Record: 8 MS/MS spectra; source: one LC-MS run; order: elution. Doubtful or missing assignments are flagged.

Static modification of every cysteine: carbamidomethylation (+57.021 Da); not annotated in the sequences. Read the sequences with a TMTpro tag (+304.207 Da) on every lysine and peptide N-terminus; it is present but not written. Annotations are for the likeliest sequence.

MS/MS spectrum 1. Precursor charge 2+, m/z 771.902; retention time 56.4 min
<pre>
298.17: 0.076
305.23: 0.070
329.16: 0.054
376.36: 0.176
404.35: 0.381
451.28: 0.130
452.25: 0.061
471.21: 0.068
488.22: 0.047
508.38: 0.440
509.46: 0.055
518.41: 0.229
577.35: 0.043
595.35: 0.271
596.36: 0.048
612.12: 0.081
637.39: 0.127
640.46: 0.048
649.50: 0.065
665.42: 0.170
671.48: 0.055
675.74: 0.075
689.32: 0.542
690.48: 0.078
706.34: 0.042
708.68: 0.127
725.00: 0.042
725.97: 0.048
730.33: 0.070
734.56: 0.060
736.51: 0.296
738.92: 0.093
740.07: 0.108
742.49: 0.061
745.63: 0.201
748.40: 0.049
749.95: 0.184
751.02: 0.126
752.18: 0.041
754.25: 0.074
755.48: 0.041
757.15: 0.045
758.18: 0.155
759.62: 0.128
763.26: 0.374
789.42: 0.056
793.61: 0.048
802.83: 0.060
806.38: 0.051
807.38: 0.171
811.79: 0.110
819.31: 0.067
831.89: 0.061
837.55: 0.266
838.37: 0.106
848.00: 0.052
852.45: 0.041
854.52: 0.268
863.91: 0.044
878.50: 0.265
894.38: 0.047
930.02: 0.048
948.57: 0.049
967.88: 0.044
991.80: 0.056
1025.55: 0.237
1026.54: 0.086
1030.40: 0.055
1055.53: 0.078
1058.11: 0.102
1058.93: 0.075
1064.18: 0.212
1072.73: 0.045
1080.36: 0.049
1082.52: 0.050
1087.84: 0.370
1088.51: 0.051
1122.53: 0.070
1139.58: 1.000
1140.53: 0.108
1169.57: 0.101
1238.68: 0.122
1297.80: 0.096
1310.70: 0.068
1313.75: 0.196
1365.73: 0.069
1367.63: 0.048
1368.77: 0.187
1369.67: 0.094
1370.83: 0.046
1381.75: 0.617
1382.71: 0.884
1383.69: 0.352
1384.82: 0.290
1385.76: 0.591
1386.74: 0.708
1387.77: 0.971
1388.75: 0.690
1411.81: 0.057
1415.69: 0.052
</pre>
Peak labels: a1 (376.36), b1 (404.35), y4-NH3 (471.21), y4 (488.22), b2 (518.41), a3 (637.39), b3 (665.42), y5-NH3 (689.32), y5-NH3 M+1 (690.48), y5 (706.34), b4 (736.51), precursor-H2O^2+ (763.26), y6-H2O (789.42), y6 (807.38), b5 (837.55), b5 M+1 (838.37), y7 (878.50), y8 (1025.55), y8 M+1 (1026.54), b6 (1055.53), y9-NH3 (1122.53), y9 (1139.58), y9 M+1 (1140.53), b7 (1169.57), b8 (1297.80), b9 (1368.77), b9 M+1 (1369.67)
Proposed sequence: VNFATW[Dioxidation]NQAR
Match confidence: fairly high, 90%
Also possible: none close
Chemical formula: C62[13C]7H104N18[15N]2O20 | Monoisotopic mass: 1541.7911 Da | Intensity explained: 33% | From protein: General transcription factor IIF subunit 1 (GTF2F1, P35269)

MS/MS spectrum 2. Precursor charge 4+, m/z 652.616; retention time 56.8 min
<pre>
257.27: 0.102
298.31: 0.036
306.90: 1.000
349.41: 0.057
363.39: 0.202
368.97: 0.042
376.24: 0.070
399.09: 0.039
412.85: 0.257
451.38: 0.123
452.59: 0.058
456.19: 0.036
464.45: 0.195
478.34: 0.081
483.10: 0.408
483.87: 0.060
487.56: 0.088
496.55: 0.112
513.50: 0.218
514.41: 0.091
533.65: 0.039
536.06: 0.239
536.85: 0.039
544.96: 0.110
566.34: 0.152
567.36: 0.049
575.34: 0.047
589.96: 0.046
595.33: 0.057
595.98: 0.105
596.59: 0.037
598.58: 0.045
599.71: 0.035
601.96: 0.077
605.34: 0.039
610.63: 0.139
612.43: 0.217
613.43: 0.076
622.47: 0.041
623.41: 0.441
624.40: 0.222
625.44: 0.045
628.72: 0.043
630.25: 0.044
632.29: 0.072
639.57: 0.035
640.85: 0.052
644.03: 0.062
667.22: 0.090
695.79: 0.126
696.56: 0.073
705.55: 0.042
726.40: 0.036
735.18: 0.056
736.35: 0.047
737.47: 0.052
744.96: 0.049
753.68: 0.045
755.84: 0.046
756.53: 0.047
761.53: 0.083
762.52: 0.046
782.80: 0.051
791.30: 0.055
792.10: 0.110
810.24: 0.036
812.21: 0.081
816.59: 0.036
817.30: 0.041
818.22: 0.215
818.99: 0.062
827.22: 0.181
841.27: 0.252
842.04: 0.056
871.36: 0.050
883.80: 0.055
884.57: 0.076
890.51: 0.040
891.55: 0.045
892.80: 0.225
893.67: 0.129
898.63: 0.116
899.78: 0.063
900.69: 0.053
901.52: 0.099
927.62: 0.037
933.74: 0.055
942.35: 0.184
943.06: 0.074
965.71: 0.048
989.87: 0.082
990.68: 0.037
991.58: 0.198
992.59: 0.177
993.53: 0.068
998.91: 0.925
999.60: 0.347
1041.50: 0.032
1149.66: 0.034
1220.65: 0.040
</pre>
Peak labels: b2^2+ (257.27), b3^2+ or y5^2+ (306.90), b4^2+ (363.39), b1 (376.24), b5^2+ (412.85), y8^2+ (464.45), b6^2+ (478.34), b2 (513.50), b2 M+1 (514.41), y5 or b3 (612.43), y12^2+ (705.55), b20^3+ (812.21), y15-H2O^2+ (818.22), y15^2+ (827.22), b13^2+ (841.27), y16^2+ (892.80), y8 (927.62), y17^2+ (942.35), y18^2+ or b16^2+ (998.91)
Proposed sequence: AHVIVMAATNRPN[Deamidated]SIDPALRR
Match confidence: low, 55%
Also possible: AHVIVMAATN[Deamidated]RPNSIDPALRR (low, 40%)
The peaks do not settle the modification site.
From protein: Transitional endoplasmic reticulum ATPase (VCP, P55072)

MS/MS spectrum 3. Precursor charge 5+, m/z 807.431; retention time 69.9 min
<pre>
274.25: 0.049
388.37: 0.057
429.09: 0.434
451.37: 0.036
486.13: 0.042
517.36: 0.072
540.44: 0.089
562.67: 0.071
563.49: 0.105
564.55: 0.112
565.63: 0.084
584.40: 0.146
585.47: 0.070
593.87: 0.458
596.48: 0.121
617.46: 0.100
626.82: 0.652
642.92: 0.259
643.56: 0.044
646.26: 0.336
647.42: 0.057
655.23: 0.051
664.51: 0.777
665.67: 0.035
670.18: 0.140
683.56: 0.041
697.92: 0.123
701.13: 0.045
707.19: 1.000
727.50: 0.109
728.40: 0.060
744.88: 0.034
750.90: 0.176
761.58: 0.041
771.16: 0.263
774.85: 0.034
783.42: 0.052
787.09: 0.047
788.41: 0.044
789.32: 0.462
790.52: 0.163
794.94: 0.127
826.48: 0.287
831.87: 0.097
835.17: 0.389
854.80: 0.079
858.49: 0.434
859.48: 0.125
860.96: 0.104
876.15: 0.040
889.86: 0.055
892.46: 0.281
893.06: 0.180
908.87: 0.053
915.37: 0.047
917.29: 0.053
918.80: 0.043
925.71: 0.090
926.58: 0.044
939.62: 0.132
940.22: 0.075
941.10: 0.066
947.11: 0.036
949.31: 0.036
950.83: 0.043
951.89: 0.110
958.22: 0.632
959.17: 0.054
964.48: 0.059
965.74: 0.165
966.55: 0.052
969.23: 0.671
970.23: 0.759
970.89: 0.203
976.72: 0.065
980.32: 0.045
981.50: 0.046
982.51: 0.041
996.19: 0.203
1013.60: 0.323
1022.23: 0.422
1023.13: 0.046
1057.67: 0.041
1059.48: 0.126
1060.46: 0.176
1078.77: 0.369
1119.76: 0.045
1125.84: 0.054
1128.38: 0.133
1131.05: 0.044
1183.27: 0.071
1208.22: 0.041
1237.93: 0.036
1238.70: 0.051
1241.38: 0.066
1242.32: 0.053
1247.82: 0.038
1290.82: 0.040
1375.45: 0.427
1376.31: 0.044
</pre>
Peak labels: y2 (274.25), y4 (517.36), b3^2+ (642.92), y5 (646.26), y5 M+1 (647.42), y9^2+ (727.50), b11^3+ (750.90), y10^2+ (771.16), b12^3+ (789.32), b13^3+ (831.87), y11^2+ (835.17), y7 (858.49), y7 M+1 (859.48), b14^3+ (860.96), y12^2+ (892.46), b8^2+ (939.62), y13^2+ (958.22), b9^2+ (996.19), y14^2+ (1022.23), b16^3+ (1059.48), b10^2+ (1060.46), y15^2+ (1078.77), b11^2+ (1125.84), y16^2+ (1128.38), b12^2+ (1183.27), y17^2+ (1208.22), y20^2+ (1375.45)
Proposed sequence: KKN[Deamidated]GNYCVLQMDQSYKPDENEVR
Match confidence: fairly high, 95%
Also possible: none close
Chemical formula: C150[13C]28H286N38[15N]8O54S2 | Monoisotopic mass: 4032.1191 Da | Intensity explained: 38% | From protein: Bifunctional purine biosynthesis protein ATIC (ATIC, P31939)

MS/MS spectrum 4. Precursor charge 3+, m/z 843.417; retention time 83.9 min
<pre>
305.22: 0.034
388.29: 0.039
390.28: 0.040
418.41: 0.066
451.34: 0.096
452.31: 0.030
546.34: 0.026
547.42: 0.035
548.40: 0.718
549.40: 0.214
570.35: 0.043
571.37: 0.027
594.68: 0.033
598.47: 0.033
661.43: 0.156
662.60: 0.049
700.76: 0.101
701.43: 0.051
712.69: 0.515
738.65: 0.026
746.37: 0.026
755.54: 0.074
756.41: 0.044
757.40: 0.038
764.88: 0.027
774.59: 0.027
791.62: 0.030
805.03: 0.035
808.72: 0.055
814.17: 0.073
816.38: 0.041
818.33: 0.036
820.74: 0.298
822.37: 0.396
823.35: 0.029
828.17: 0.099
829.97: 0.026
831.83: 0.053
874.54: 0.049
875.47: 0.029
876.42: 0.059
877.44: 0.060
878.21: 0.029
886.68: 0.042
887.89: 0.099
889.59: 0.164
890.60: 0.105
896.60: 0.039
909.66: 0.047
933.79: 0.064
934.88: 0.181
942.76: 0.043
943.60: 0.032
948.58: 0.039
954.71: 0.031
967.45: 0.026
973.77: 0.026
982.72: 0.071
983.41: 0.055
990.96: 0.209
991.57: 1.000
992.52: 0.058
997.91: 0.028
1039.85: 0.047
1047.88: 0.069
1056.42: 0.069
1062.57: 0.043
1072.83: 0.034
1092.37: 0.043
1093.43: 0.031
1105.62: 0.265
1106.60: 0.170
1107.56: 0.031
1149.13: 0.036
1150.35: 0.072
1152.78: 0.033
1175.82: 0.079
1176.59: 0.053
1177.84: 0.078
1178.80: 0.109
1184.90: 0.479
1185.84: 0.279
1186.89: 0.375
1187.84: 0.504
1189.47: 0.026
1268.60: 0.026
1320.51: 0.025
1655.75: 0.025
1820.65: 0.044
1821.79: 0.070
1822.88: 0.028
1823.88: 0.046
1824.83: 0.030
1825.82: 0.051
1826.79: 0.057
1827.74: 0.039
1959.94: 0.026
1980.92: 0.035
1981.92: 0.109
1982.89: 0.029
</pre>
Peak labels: none made
Proposed sequence: no confident match

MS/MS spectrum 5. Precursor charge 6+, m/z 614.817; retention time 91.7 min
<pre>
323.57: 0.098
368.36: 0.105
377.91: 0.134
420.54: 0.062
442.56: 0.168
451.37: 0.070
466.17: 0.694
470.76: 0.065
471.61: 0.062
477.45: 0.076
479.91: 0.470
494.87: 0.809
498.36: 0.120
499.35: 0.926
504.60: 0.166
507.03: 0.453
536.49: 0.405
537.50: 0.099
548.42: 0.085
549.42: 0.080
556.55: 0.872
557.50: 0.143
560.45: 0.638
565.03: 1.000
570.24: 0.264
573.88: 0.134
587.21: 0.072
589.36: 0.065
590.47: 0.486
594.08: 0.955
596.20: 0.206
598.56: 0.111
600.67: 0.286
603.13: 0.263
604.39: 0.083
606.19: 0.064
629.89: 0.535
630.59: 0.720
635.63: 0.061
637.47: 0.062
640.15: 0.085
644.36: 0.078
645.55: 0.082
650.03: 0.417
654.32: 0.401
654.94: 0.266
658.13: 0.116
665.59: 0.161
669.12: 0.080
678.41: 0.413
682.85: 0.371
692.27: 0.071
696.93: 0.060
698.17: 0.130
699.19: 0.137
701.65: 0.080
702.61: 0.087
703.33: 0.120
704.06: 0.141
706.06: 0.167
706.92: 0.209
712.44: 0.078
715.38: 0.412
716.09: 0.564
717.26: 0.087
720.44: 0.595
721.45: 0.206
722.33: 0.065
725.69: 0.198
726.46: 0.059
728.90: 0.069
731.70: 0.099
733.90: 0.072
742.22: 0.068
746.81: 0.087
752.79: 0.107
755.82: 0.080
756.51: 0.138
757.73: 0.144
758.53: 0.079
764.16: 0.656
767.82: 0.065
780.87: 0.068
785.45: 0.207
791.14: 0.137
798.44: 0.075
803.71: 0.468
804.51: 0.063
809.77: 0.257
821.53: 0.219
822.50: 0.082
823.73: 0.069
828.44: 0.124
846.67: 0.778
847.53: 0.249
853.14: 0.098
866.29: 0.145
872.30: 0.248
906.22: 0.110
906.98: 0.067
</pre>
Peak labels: b2 (477.45), b7^2+ (479.91), y5^2+ (507.03), b8^2+ (536.49), b3 (548.42), b9^2+ (565.03), y2-H2O (589.36), b11^2+ (658.13), b12^2+ (715.38), b5 (720.44), b5 M+1 (721.45), b6 (821.53), b6 M+1 (822.50), b14^2+ (846.67)
Proposed sequence: ATAGDTHLGGEDFDNRLVN[Deamidated]HFVEEFKR
Match confidence: medium, 70%
Also possible: ATAGDTHLGGEDFDN[Deamidated]RLVNHFVEEFKR (very low, 20%)
The peaks do not settle the modification site.
From protein: Heat shock 70 kDa protein 1A (HSPA1A, P0DMV8)

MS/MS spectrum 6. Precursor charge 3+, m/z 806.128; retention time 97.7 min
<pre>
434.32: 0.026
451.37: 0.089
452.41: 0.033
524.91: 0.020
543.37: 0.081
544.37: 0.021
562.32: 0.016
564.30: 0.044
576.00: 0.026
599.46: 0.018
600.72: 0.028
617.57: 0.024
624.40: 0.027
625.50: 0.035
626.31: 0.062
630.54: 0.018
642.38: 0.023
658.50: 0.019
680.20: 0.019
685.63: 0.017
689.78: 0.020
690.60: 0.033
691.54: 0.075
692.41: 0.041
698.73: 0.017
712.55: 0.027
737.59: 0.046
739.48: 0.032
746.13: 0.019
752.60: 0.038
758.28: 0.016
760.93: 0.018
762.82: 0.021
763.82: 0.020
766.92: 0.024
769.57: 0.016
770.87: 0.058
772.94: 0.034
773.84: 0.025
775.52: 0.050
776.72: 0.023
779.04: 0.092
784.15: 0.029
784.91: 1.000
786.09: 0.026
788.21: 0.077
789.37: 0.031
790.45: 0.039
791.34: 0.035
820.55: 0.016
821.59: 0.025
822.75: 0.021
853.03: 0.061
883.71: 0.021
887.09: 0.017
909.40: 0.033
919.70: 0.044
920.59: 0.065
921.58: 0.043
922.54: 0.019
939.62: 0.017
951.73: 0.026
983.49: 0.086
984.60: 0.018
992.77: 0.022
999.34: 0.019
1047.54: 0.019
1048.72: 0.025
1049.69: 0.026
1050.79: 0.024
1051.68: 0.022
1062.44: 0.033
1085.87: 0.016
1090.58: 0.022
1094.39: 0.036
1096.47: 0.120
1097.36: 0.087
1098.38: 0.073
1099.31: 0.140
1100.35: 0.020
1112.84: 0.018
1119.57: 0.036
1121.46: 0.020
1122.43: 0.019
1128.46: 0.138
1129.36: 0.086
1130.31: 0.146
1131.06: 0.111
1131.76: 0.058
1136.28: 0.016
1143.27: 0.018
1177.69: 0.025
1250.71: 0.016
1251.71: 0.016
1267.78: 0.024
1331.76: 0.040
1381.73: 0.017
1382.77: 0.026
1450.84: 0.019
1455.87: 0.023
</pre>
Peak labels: y1 (451.37), y4^2+ (543.37), b3 (712.55), y7^2+ (739.48), y10^2+ (853.03), y2 (883.71), b12^2+ or y12^2+ (983.49), b9 (1331.76)
Proposed sequence: M[Oxidation]FIGGLSW[Trp->Kynurenin]DTTKK
Match confidence: low, 40%
Also possible: none of these (low, 60%)

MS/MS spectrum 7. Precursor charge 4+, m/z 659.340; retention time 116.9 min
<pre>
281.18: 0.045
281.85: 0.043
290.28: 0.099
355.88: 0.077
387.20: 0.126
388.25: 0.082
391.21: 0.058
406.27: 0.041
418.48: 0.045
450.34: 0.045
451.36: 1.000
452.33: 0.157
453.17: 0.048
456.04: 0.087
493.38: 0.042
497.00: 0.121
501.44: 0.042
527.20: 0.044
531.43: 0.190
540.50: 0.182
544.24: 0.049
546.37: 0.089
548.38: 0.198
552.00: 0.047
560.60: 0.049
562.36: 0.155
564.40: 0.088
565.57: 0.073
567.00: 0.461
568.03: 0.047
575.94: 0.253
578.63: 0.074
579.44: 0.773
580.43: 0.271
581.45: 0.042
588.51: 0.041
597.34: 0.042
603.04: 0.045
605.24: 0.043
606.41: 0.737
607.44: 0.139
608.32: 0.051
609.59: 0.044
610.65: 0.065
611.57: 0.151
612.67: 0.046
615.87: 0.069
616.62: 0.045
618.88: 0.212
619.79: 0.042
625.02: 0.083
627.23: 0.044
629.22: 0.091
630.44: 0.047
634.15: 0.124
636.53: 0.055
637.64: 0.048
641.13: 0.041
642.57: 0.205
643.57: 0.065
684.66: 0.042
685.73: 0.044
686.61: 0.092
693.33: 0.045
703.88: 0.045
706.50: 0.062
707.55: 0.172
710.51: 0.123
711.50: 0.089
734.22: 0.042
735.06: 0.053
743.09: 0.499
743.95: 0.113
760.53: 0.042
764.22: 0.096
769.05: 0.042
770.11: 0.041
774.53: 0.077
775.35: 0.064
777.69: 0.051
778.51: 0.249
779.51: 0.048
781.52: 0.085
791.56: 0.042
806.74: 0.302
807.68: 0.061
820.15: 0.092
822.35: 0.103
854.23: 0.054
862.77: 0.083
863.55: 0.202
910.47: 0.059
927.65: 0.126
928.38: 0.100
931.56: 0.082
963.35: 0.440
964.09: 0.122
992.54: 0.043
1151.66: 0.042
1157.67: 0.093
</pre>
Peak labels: y2^2+ (290.28), b1 (406.27), y1 (451.36), y1 M+1 (452.33), y5^2+ (456.04), b2 (493.38), y2-NH3 (562.36), y2 (579.44), y2 M+1 (580.43), b3 (606.41), b3 M+1 (607.44), b9^2+ (611.57), y9-H2O^2+ (625.02), y9^2+ (634.15), y10^2+ (707.55), y3 (710.51), y11^2+ (743.09), b5 (774.53), y4 (781.52), b13^2+ (806.74), y13^2+ (822.35), y5 (910.47), b15^2+ (927.65), b16^2+ (963.35), b6 (992.54), y8 (1151.66)
Proposed sequence: TSLPAW[Dioxidation]SAAM[Oxidation]DAGLEAMQK
Match confidence: fairly high, 90%
Also possible: none close
Chemical formula: C101[13C]14H186N24[15N]4O37S2 | Monoisotopic mass: 2633.3326 Da | Intensity explained: 49% | From protein: Triokinase/FMN cyclase (TKFC, Q3LXA3)

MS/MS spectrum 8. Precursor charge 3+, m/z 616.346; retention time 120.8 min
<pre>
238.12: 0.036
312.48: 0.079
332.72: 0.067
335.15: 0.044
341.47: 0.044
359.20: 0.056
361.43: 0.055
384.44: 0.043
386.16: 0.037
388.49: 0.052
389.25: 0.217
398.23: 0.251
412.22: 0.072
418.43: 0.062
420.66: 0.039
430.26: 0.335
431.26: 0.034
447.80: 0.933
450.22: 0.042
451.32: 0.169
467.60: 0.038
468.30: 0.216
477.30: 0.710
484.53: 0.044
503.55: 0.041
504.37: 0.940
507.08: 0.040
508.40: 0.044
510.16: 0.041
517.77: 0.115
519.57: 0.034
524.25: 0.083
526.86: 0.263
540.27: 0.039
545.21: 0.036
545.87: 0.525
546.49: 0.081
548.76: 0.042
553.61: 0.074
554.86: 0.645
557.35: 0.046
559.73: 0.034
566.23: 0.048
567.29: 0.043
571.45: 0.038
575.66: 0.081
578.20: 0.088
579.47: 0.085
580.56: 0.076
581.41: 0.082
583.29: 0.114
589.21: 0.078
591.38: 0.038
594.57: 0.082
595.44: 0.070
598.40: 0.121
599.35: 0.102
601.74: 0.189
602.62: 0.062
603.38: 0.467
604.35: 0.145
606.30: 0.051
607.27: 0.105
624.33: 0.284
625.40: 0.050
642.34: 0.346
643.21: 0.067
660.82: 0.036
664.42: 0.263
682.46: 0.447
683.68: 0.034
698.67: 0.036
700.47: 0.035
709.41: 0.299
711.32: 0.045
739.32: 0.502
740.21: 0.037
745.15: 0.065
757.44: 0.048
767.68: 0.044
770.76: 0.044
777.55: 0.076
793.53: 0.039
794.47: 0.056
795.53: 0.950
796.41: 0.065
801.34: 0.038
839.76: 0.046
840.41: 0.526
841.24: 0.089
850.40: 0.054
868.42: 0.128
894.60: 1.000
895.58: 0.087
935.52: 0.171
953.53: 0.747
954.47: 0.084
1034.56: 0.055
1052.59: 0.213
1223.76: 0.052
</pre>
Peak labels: none made
Proposed sequence: no peptide assigned

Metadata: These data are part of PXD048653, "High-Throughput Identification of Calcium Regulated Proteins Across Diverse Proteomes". Origin (species): Homo sapiens. Proteome integral solubility alteration (PISA) thermal stability assays were used to find proteins whose thermostability changes with calcium, across human cell lysate, yeast lysate and mouse mitochondria. In these runs, HEK293T lysates treated with EGTA, calcium, magnesium or calcium plus magnesium were heated over a 42-62 °C gradient, and the soluble fractions were TMTpro-multiplexed and fractionated. Conditions of this sample: strain: HEK293T; material: cell lysate, soluble fraction after heating; treatment: thermal gradient 42-62 °C (PISA); fraction: 2. The enzyme used for digestion was trypsin. Note that the data were acquired on Orbitrap Eclipse with CID fragmentation. Low-resolution MS/MS; allow 0.5 m/z on fragment masses.